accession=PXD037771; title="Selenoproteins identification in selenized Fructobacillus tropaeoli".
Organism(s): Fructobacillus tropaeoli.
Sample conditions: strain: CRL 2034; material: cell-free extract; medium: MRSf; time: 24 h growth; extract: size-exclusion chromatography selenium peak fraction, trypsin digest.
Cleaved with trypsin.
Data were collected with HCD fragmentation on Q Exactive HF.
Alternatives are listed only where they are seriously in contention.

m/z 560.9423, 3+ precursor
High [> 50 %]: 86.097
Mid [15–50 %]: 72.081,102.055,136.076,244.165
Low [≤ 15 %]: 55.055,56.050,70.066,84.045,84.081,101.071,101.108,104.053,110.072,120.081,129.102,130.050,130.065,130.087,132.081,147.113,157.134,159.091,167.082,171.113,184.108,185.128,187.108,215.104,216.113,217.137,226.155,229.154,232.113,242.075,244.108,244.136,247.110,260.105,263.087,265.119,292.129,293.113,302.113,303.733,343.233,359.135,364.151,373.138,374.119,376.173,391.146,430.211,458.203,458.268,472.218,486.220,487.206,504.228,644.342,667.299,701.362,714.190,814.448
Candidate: QMMIYEALGWDVPK
ID confidence: almost certain, 99%
Alternative assignments: nothing close
Modified residues: none; Elemental formula: C77H117N17O21S2; Monoisotopic mass: 1679.8051 Da; Precursor mass error: -0.0 ppm; Observed mass: 1679.805 Da; Order not shown by the fragments: Q1-M2, E6-A7
Peak labels: 147.11 y1; 244.17 y2; 343.23 y3; 458.27 y4; 644.34 y5; 701.36 y6; 814.45 y7; 260.11 b2; 391.15 b3; 504.23 b4; 667.30 b5; 129.10 y1-H2O; 130.09 y1-NH3; 226.16 y2-H2O; 373.14 b3-H2O; 374.12 b3-NH3; 486.22 b4-H2O; 487.21 b4-NH3; 101.07 a1; 232.11 a2; 157.13 int(AL-CO); 171.11 int(LG); 185.13 int(AL); 187.11 int(DV-CO); 215.10 int(DV); 216.11 int(GW-CO); 244.11 int(GW); 263.09 int(MM); 265.12 int(YE-CO); 293.11 int(YE); 302.11 int(WD); 359.14 int(GWD); 364.15 int(YEA); 376.17 int(MMI); 458.20 int(GWDV); 472.22 int(LGWD); 70.07 immonium P; 72.08 immonium V; 84.05 immonium E-H2O; 84.08 immonium K-NH3; 86.10 immonium L/I; 101.11 immonium K; 102.06 immonium E; 104.05 immonium M; 136.08 immonium Y; 159.09 immonium W